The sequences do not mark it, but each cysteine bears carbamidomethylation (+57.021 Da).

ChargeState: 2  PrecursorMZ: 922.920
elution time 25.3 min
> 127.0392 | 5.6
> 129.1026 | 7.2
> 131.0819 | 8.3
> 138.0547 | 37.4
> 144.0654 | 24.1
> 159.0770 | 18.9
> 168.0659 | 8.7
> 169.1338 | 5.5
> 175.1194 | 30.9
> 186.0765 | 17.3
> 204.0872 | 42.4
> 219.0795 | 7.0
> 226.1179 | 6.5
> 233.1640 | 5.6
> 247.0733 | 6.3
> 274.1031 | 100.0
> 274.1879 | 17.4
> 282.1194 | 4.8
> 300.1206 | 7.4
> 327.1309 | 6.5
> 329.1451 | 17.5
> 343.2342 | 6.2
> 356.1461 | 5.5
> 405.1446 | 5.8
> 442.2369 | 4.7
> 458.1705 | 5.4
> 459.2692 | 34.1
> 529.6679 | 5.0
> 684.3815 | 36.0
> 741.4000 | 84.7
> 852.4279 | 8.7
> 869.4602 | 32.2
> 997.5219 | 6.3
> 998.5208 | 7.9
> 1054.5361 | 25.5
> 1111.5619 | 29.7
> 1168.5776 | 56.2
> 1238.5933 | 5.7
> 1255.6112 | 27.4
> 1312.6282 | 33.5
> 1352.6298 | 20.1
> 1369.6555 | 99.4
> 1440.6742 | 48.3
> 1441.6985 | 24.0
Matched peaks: a2 = 131.0819 | b2 = 159.0770 | y1 = 175.1194 | int(DM-CO) = 219.0795 | int(PQ) = 226.1179 | int(DM) = 247.0733 | b3 = 274.1031 | y2 = 274.1879 | b4 = 405.1446 | y4-NH3 = 442.2369 | b5-H2O = 458.1705 | y4 = 459.2692 | y6 = 684.3815 | y7 = 741.4000 | y8-NH3 = 852.4279 | y8 = 869.4602 | y9 = 997.5219 | y9 iso1 = 998.5208 | y10 = 1054.5361 | y11 = 1111.5619 | y12 = 1168.5776 | y13-NH3 = 1238.5933 | y13 = 1255.6112 | y14 = 1312.6282 | y15-NH3 = 1352.6298 | y15 = 1369.6555
Candidates, best first:
1. SADMAGGSGGGQQGPQGQVR (99%)
PTMs: none; Elemental formula: C71H117N27O29S; Calculated monoisotopic mass: 1843.8231 Da; Intensity explained: 72%; Bonds covered: 16 of 19; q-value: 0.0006; Measured neutral mass: 1843.825 Da; Residues the ladder does not order: S1-A2, P15-Q16, G17-Q18

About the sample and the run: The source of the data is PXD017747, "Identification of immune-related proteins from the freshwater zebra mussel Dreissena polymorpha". Species sampled: Dreissena polymorpha. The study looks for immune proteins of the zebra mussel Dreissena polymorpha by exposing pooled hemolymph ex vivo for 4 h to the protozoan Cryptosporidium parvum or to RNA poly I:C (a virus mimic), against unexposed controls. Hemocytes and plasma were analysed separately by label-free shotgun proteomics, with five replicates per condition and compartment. Protease: trypsin. The measurements were made on Q Exactive HF.